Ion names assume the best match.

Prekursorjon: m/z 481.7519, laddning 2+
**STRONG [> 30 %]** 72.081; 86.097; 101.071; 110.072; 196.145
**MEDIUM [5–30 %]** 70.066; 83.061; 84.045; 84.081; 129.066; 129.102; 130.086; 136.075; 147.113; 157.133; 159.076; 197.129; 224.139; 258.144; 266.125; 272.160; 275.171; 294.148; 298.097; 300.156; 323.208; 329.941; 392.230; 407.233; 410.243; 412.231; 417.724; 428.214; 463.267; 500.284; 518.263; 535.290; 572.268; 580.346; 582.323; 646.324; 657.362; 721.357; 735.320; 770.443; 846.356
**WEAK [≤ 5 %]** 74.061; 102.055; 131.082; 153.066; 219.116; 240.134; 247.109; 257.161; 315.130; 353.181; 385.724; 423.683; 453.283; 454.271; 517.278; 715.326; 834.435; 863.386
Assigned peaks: 84.045 imm Q-NH3, 84.081 imm K-NH3, 86.097 imm L/I, 101.071 a1+, 129.102 y1-H2O+, 130.086 y1-NH3+, 147.113 y1+, 257.161 y2-H2O+, 258.144 y2-NH3+, 275.171 y2+, 315.130 b2+, 385.724 y6-CH4SO++, 417.724 y6++, 428.214 b3+, 517.278 y4-H2O+, 518.263 y4-NH3+, 535.290 y4+, 770.443 y6-CH4SO+, 834.435 y6+
Leading candidate: QE(+57.02)LLM(+15.99)QK
Confidence: 70%
Other possibilities: anything else, probability 30%

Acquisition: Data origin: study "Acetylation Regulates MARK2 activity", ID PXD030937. Sampled organism(s): Homo sapiens. Sample details: strain: 293A; material: immunopurified MARK2 gel band from transfected cells; genotype: MARK2-K82R (kinase inactive) overexpression. Cleaved with trypsin. How were the spectra acquired? On Q Exactive HF, using HCD.